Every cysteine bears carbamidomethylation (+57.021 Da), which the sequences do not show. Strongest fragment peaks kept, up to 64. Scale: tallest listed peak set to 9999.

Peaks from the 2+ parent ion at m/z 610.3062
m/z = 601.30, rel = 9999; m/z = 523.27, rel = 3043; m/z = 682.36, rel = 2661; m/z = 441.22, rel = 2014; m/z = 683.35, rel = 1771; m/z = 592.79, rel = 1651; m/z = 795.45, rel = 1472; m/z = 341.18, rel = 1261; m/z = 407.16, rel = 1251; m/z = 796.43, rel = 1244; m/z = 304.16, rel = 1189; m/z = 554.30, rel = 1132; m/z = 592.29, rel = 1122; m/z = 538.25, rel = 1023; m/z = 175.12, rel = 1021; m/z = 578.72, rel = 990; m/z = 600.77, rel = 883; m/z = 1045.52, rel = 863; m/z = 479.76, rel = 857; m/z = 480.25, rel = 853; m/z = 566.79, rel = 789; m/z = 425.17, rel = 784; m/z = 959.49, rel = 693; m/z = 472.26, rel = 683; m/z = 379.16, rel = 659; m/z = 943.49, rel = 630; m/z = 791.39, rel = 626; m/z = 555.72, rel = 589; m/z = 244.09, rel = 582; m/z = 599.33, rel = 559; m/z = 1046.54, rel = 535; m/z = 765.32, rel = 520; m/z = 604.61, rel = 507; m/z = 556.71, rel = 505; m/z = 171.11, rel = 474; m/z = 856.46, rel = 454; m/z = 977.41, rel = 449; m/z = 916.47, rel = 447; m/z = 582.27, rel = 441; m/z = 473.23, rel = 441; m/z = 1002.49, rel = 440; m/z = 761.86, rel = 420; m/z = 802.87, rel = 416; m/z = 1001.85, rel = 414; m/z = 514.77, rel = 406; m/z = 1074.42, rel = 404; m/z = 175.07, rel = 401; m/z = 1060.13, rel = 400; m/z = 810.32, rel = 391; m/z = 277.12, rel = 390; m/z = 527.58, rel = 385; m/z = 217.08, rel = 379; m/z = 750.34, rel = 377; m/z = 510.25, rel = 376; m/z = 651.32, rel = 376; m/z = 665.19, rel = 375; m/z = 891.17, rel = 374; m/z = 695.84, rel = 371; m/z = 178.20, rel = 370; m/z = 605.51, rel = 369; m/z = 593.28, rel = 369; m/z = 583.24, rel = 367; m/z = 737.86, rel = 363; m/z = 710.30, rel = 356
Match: SSSYIQLHER
Certainty: near certain, 99%
Molecular formula: C52H82N16O18
Monoisotopic mass: 1218.5993 Da
Share of listed intensity explained: 51%
Cleavages seen: 9 of 9
Measured neutral mass: 1218.598 Da
Stretches of unproven order: none
Assignments: 175.07 b2, 175.12 y1, 244.09 b3-H2O, 304.16 y2, 407.16 b4-H2O, 425.17 b4, 441.22 y3, 479.76 y7++, 510.25 a5, 514.77 y8-NH3++, 523.27 y8++, 538.25 b5, 554.30 y4, 566.79 y9++, 601.30 precursor-H2O++, 682.36 y5, 795.45 y6

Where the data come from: Sample details: run type: standard. These are HCD spectra. These are synthetic peptides, not a digest.